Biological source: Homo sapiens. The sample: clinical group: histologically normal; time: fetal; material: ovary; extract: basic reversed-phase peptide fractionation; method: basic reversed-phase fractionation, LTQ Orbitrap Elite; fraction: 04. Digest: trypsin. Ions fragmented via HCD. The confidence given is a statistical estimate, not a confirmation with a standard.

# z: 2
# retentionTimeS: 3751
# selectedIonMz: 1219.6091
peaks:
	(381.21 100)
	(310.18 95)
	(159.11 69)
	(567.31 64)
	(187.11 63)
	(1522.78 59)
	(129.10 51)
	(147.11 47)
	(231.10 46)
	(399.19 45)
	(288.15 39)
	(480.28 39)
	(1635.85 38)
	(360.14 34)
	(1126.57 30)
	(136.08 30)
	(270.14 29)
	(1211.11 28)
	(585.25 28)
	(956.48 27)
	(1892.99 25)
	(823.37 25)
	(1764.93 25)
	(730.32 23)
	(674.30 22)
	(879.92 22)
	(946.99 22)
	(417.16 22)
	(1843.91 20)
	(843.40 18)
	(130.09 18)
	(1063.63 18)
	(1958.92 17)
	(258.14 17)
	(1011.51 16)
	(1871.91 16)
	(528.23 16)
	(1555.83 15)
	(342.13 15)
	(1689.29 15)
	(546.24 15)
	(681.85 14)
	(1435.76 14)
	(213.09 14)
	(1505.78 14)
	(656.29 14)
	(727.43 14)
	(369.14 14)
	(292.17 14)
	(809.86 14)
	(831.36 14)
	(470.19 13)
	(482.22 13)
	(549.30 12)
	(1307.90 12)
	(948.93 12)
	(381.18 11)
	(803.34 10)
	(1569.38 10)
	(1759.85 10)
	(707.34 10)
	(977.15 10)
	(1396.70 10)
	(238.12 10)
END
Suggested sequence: SVTEQ[Deamidated]GAELSNEERNLLSVAYK
Confidence: secure, 99%
Modifications: deamidation on Q5 | Formula: C103H168N28O40 | Calculated monoisotopic mass: 2437.1973 Da | Neutral mass: 2437.204 Da
Annotation:
  381.21 y3
  310.18 y2
  159.11 a2
  567.31 y5
  187.11 b2
  1522.78 y13
  129.10 y1-H2O
  147.11 y1
  231.10 internal TE
  399.19 b4-H2O
  288.15 b3
  480.28 y4
  1635.85 y14
  360.14 internal TEQ[Deamidated]
  1126.57 y20²⁺
  136.08 imm(Y)
  270.14 b3-H2O
  1211.11 p-NH3²⁺
  585.25 b6-H2O
  1892.99 y17
  823.37 b15²⁺
  1764.93 y15
  674.30 b7
  879.92 b16²⁺
  946.99 y17²⁺
  417.16 internal TEQ[Deamidated]G
  1843.91 a17
  130.09 y1-NH3
  1063.63 y9
  1958.92 b18
  258.14 internal SVA
  1011.51 y18²⁺
  1871.91 b17
  528.23 b5-H2O
  342.13 internal TEQ[Deamidated]-H2O
  546.24 b5
  1435.76 y12
  213.09 internal TE-H2O
  1505.78 y13-NH3
  656.29 b7-H2O
  292.17 y2-H2O
  549.30 y5-H2O
  803.34 b8